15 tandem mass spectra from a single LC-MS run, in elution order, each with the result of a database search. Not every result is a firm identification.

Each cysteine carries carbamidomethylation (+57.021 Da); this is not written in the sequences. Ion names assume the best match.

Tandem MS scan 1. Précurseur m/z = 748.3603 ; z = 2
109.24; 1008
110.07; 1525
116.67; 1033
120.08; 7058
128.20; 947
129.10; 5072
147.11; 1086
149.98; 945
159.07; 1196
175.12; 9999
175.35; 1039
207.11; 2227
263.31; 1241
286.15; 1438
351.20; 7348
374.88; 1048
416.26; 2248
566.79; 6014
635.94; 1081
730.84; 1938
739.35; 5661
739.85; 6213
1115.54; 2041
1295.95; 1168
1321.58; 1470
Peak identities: no ion series assigned
First choice: none found
Observed mass: 1494.706 Da

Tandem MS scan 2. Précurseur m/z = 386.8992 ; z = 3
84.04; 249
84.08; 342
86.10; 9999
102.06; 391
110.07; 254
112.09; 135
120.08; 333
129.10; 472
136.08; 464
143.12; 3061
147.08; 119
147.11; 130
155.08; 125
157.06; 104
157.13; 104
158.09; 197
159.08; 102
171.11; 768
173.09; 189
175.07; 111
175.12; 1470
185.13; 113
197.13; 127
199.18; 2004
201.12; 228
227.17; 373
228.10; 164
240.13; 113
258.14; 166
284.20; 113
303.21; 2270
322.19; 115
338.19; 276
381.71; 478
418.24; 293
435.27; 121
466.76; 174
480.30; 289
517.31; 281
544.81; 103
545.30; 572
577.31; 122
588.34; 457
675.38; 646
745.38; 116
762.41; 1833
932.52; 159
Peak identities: no ion series assigned
First choice: no confident match
Observed mass: 1157.676 Da

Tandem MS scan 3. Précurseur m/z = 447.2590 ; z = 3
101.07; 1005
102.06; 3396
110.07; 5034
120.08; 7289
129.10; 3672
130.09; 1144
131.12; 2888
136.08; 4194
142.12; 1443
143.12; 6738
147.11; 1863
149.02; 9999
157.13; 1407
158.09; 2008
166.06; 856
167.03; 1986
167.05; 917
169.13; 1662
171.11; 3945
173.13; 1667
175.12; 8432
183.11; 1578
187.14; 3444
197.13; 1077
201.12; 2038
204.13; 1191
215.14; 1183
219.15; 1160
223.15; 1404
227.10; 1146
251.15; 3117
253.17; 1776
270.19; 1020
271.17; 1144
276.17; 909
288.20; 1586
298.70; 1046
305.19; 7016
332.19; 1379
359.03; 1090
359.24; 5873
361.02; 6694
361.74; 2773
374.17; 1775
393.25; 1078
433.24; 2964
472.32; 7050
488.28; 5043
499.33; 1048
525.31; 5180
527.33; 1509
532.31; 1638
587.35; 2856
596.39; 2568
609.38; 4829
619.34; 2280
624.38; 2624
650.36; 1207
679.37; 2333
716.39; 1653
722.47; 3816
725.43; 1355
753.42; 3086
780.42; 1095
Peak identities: 175.12: y1 +R; 288.20: y2 +L; 359.24: y3 +A; 488.28: y4 +E; 587.35: y5 +V; 716.39: y6 +E; 270.19: b2 +IR; 525.31: b5 +PTG; 624.38: b6 +V; 753.42: b7 +E; 158.09: y1-17; 271.17: y2-17; 253.17: b2-17; 596.39: a6; 725.43: a7; 102.06: imm(E)
First choice: IRPTGVEVEALR
Confidence: 0.90
Lower-ranked matches: none found
Monoisotopic mass: 1338.7619 Da
Cleavages seen: 8 of 11
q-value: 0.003
Protein's organism: Phaeodactylum tricornutum
Observed mass: 1338.755 Da

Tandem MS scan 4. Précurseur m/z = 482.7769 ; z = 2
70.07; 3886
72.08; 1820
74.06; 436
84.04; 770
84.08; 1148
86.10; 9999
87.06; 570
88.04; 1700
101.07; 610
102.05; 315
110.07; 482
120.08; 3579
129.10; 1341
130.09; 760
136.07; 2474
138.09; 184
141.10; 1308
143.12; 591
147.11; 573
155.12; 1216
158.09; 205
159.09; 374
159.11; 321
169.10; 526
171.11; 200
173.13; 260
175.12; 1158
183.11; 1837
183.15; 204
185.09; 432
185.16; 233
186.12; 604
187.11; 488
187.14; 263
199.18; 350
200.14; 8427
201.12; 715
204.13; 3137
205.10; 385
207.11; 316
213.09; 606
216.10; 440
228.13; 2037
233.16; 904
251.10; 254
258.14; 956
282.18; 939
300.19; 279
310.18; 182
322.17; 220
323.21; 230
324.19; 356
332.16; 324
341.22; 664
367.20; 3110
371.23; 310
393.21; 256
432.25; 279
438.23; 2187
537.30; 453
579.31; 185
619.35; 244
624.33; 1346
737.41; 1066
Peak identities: 147.11: y1 +K; 367.20: y3 +GY; 624.33: y5 +KE; 737.41: y6 +L; 228.13: b2 +NL; 341.22: b3 +L; 129.10: y1-18; 130.09: y1-17; 323.21: b3-18; 324.19: b3-17; 87.06: a1; 200.14: a2; 258.14: int KE; 371.23: int LKE; 84.04: imm(E-18); 84.08: imm(K-17); 86.10: imm(L/I); 102.05: imm(E); 136.07: imm(Y)
First choice: NLLKEGYK
Confidence: 0.55
Lower-ranked matches: none found
Observed mass: 963.539 Da

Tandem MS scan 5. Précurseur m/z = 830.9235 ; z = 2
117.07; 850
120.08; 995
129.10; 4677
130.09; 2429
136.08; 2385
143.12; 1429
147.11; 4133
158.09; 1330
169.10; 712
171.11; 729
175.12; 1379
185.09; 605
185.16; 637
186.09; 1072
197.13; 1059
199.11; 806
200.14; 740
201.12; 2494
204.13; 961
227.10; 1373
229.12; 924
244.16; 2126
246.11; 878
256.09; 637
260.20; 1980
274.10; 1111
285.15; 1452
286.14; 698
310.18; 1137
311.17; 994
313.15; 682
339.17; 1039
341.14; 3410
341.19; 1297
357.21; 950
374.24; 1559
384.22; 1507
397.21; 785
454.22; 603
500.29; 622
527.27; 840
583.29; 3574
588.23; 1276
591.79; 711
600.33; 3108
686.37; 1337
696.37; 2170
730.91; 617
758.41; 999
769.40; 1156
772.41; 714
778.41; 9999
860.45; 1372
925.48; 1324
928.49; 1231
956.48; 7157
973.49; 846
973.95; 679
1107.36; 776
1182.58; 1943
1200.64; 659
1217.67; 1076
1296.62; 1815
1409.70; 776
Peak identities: no ion series assigned
First choice: unidentified
Observed mass: 1659.832 Da

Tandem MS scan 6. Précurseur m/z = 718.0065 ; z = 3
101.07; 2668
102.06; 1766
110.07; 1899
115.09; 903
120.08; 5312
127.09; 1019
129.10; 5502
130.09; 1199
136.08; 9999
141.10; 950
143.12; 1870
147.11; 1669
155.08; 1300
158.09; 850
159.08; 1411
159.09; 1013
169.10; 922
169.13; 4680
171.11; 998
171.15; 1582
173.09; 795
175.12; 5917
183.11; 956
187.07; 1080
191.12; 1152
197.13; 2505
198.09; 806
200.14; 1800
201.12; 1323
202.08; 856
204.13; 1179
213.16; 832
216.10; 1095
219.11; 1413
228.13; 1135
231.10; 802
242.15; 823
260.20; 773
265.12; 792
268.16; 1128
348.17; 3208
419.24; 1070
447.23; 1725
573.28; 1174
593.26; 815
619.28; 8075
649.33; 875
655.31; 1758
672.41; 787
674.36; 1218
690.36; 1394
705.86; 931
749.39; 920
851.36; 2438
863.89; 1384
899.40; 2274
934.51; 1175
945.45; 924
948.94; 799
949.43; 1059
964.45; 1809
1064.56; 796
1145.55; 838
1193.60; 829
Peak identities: 175.12: y1 +R; 655.31: y10^2+; 863.89: y15^2+; 899.40: y16^2+ +A; 948.94: y17^2+ +V; 159.08: b2 +GT; 158.09: y1-17; 228.13: a3; 198.09: int AGS-18; 216.10: int AGS; 268.16: int PVA; 102.06: imm(E); 136.08: imm(Y); 159.09: imm(W)
First choice: GTPVAGSASDYGNLEREWSR
Confidence: 0.90
Lower-ranked matches: none found
Monoisotopic mass: 2150.9981 Da
Cleavages seen: 6 of 19
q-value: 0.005
Protein's organism: Phaeodactylum tricornutum
Observed mass: 2150.998 Da

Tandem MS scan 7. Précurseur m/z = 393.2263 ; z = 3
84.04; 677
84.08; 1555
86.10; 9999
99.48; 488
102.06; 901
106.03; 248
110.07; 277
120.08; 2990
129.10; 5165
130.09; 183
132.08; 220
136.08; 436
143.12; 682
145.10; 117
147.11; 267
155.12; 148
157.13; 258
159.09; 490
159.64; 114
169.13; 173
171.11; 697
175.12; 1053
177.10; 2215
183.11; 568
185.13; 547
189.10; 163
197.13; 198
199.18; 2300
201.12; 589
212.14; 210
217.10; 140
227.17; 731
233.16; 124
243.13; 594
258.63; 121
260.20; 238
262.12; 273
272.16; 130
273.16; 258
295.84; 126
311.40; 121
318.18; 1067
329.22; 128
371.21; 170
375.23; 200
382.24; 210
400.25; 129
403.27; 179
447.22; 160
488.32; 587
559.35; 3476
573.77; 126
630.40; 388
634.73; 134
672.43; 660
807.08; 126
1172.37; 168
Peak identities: no ion series assigned
First choice: unassigned
Observed mass: 1176.657 Da

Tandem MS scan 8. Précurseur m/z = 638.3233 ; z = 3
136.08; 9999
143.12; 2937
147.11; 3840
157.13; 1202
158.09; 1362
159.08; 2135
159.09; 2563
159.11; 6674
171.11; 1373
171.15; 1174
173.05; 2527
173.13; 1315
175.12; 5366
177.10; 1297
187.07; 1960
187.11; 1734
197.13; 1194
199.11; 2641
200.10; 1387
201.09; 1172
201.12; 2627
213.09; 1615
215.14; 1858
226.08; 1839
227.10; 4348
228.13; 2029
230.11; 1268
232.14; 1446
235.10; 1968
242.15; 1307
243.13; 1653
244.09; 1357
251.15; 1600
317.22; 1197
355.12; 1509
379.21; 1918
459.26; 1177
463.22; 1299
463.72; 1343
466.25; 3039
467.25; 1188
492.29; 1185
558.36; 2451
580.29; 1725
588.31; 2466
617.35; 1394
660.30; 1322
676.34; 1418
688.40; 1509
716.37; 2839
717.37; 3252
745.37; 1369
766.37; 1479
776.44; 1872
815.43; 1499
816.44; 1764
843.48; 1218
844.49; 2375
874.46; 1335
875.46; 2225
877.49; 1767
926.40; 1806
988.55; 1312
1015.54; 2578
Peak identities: no ion series assigned
First choice: no reliable match
Observed mass: 1911.948 Da

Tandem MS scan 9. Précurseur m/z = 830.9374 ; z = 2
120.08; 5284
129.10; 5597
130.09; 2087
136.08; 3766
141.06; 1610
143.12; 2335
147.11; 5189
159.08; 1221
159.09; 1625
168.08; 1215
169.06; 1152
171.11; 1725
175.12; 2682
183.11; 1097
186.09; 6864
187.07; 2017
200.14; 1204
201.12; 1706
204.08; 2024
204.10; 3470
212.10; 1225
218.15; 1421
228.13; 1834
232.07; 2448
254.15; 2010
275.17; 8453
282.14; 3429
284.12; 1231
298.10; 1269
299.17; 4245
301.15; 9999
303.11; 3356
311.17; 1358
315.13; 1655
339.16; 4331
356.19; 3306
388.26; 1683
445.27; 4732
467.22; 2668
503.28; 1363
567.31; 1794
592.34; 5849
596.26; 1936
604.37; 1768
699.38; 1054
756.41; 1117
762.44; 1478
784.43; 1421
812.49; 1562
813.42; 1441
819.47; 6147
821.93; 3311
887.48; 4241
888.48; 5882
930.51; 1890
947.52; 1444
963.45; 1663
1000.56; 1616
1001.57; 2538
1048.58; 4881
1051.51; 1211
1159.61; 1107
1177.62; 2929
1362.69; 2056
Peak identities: no ion series assigned
First choice: no reliable match
Observed mass: 1659.860 Da

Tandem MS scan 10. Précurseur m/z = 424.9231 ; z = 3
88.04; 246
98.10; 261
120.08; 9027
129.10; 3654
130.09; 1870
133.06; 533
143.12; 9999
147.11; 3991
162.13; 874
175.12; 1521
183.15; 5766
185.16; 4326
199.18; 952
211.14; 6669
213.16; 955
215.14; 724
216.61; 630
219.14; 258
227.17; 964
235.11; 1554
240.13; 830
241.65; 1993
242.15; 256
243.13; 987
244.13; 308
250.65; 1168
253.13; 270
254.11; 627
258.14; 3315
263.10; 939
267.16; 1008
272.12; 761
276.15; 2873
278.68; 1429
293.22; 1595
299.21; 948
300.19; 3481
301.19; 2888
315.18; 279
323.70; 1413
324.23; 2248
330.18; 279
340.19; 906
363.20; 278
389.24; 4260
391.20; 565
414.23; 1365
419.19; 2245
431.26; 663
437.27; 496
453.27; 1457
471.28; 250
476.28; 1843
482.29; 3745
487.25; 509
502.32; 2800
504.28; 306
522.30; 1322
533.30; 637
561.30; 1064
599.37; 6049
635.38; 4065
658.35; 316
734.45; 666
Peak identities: no ion series assigned
First choice: none found
Observed mass: 1271.747 Da

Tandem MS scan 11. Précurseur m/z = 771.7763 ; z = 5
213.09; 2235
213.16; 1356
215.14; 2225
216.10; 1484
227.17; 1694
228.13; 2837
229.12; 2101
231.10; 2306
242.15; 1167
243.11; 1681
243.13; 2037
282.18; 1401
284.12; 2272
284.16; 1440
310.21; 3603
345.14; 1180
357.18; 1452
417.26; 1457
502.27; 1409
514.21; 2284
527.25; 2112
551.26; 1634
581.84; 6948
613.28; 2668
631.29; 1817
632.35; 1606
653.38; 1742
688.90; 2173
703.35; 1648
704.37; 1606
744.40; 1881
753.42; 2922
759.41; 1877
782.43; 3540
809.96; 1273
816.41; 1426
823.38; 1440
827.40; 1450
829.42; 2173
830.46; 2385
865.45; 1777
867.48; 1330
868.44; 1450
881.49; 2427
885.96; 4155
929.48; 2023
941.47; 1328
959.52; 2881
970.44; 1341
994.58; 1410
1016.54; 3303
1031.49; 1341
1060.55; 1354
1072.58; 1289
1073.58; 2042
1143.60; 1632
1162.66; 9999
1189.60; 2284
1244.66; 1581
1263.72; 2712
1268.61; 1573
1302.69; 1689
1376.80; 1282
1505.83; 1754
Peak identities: no ion series assigned
First choice: none found
Observed mass: 3853.845 Da

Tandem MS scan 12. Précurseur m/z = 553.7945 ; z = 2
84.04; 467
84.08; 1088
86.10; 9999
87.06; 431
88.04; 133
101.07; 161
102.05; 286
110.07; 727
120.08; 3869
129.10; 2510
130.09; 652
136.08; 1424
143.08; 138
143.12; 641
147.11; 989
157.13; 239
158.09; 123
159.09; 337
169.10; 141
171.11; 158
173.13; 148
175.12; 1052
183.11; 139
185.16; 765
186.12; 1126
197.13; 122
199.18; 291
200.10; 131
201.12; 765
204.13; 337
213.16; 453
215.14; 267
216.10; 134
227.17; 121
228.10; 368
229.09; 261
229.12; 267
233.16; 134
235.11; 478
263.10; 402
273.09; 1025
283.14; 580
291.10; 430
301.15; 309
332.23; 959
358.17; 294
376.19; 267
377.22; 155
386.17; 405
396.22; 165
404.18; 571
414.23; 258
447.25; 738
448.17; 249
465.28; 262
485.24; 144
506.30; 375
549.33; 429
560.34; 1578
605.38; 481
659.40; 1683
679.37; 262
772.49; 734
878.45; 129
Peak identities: no ion series assigned
First choice: no reliable match
Observed mass: 1105.574 Da

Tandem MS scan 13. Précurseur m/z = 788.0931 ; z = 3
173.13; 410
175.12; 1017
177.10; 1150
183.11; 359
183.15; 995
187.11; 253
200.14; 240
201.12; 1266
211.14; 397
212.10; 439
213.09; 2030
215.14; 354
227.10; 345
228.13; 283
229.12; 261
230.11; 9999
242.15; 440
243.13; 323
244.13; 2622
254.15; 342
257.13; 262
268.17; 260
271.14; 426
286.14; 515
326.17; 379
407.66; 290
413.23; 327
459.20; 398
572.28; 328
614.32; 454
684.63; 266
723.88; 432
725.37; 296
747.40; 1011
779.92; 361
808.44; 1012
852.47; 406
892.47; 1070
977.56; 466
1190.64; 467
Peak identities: no ion series assigned
First choice: not identified
Observed mass: 2361.257 Da

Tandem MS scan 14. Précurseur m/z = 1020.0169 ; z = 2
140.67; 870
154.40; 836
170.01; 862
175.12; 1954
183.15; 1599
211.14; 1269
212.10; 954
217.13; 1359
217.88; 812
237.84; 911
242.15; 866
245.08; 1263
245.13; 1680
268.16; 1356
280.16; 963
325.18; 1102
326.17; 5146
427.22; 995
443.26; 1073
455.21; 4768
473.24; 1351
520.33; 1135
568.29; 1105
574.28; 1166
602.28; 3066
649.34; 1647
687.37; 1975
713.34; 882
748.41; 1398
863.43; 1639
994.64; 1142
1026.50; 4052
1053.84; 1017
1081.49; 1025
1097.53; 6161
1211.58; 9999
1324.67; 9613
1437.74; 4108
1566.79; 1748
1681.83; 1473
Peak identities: no ion series assigned
First choice: unidentified
Observed mass: 2038.019 Da

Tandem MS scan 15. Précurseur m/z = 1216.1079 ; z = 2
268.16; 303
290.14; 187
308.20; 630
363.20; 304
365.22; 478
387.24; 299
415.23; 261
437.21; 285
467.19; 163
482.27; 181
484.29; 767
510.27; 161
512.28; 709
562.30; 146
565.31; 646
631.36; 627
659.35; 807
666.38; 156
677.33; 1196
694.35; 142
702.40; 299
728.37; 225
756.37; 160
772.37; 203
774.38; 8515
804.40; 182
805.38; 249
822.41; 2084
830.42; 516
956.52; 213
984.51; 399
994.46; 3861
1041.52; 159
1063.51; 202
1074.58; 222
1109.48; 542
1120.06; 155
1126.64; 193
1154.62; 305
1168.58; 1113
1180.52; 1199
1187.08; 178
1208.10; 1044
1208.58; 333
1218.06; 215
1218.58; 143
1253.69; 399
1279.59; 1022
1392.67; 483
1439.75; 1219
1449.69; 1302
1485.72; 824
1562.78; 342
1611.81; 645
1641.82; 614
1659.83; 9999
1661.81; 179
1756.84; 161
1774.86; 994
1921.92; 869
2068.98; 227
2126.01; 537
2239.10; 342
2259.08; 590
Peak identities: no ion series assigned
First choice: no peptide assigned
Observed mass: 2430.201 Da

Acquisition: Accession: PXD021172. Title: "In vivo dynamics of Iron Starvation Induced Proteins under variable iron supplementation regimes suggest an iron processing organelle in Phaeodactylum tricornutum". Sample organism: Phaeodactylum tricornutum. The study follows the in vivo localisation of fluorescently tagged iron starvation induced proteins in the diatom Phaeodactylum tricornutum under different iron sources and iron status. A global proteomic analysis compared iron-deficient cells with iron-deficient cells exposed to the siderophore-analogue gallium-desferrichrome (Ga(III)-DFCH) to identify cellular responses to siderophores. Sample details: material: cells. Digestion: trypsin. Analysis was carried out on Q Exactive Plus.